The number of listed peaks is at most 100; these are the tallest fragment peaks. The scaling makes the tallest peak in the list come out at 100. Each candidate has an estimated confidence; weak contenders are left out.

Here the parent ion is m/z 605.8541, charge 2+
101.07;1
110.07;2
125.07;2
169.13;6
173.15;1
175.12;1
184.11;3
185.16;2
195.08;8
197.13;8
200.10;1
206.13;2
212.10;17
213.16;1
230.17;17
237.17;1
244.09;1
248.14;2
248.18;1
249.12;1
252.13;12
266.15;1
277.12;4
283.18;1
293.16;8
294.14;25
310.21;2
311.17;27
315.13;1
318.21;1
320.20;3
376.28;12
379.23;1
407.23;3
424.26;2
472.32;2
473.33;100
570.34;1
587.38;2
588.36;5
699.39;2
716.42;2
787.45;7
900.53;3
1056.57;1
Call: NPVIAQDPK[TMT6plex] (99%)
PTMs: a TMT 6/10/11-plex tag on K9
Molecular formula: C51[13C]4H92N13[15N]O16
Monoisotopic mass: 1209.6920 Da
Explained intensity: 87%
Bonds covered: 7 of 8
Species: Mus musculus
Ion assignments: 101.07 is imm. Q, 169.13 is internal PV-CO, 184.11 is a2+, 185.16 is internal VI-CO, 195.08 is b2-NH3+, 197.13 is internal PV, 200.10 is internal AQ, 212.10 is b2+, 213.16 is internal VI, 230.17 is intact tag, 244.09 is internal QD, 283.18 is a3+, 293.16 is b3-H2O+, 294.14 is b3-NH3+, 310.21 is internal PVI, 311.17 is b3+, 315.13 is internal AQD, 376.28 is y1+, 407.23 is b4-NH3+, 424.26 is b4+, 473.33 is y2+, 570.34 is y3-H2O+, 588.36 is y3+, 699.39 is y4-NH3+, 716.42 is y4+, 787.45 is y5+, 900.53 is y6+

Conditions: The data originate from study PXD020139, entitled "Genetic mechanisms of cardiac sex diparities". The sample was obtained from Mus musculus. Sample conditions: material: heart; mixed conditions: sexes and strains or genotypes in one TMT set; fraction: 3. enzyme=trypsin. Instrument used: Q Exactive HF. Fragmentation used: HCD.